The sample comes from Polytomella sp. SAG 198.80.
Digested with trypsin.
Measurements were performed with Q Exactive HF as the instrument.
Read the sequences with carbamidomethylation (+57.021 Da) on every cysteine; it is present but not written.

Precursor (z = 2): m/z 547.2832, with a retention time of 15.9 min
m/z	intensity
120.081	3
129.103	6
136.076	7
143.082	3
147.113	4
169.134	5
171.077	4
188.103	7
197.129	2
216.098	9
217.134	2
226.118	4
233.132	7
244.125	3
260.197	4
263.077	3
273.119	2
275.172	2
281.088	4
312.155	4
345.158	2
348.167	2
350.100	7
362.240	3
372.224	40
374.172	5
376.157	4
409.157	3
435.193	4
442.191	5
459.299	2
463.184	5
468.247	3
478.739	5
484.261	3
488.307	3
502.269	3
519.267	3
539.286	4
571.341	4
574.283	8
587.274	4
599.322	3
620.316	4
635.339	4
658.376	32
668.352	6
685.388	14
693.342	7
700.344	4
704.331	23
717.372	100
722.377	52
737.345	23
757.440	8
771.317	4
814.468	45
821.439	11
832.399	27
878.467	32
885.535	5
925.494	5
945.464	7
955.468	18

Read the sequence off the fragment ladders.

The 2+ precursor ion, m/z 547.2832, has neutral mass 1092.552 Da.

In the y series, reading runs from the C-terminus and begins at water plus a proton (19.018):
y1 147.113: +128.095 = K
y2 260.197: +113.084 = L/I
y4 488.307: +228.110 = a gap consistent with D + L/I, or E + V, or M + P
y5 635.339: +147.032 = M(+15.99)
y6 722.377: +87.038 = S
y7 821.439: +99.062 = V
y8 878.467: +57.028 = G
What remains between the final y ion and the whole peptide (MH+)? 215.09 = a gap consistent with N + T, or Q + S

b series, read from the N-terminus, beginning at a proton (1.007):
b2 216.098: +215.091 = a gap consistent with N + T, or Q + S
b3 273.119: +57.021 = G

These singly charged ions give only part of the sequence: {215.091}GVSM[+15.9949]{228.110}LK. L = Leu or Ile.

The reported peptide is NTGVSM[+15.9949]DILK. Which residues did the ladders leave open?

NT accounts for the 215.091 gap (calc. 215.091).
DI accounts for the 228.110 gap (calc. 228.111).
Total: 1092.549 Da calculated, 1092.552 Da from the precursor.

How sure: near certain, 99%
Peak identities: y1-H2O = 129.10; y1 = 147.11; a2 = 188.10; b2 = 216.10; y2 = 260.20; b3 = 273.12; int. SM[+15.9949]D = 350.10; int. M[+15.9949]DI = 376.16; b5-NH3 = 442.19; int. SM[+15.9949]DI = 463.18; y4 = 488.31; y5-CH4SO = 571.34; y5 = 635.34; y6-CH4SO = 658.38; y6 = 722.38; y7-CH4SO = 757.44; y8-CH4SO = 814.47; y7 = 821.44; y8 = 878.47
Probably co-isolated: SDKPFEPVYSDPGAK (3+, m/z 546.27): y3 = 275.17; y4 = 372.22; y6 = 574.28; y7 = 737.35